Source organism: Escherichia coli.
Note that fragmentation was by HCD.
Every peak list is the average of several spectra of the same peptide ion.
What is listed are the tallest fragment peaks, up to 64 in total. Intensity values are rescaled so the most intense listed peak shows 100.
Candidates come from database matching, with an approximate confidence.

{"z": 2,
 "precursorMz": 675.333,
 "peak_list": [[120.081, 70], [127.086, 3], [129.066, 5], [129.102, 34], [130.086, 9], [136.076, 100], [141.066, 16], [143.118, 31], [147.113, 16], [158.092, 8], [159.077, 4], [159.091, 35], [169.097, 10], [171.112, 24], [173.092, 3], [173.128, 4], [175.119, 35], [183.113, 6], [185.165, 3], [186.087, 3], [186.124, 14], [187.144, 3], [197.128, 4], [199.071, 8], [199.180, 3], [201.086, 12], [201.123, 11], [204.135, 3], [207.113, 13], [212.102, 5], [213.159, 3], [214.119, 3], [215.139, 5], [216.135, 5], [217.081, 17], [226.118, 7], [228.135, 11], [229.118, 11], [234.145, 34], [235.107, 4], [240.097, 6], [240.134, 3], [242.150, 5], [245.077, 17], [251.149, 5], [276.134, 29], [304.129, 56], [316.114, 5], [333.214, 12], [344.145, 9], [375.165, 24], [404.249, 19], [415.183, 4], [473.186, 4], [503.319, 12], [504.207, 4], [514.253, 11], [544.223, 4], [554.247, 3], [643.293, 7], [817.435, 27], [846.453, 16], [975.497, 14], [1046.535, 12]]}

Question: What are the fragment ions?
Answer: {"F immonium": 120.081, "b3": 304.129, "y2": 234.145, "y1-H2O": 129.102, "a3": 276.134, "b4": 375.165, "y4": 404.249, "y8": 846.453, "y1": 147.113, "y9": 975.497, "y10": 1046.535, "y3": 333.214, "y5": 503.319, "y1-NH3": 130.086, "DEV internal": 344.145, "AED internal": 316.114, "y2-H2O": 216.135, "a2": 129.066, "b5": 504.207, "EDEV internal": 473.186}

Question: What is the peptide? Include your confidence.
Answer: (+27.99)-AGFAEDEVVAVSK
Match probability: 0.99

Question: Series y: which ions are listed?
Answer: y1, y2, y3, y4, y5, y8, y9 and y10.

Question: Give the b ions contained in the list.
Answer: b3, b4 and b5.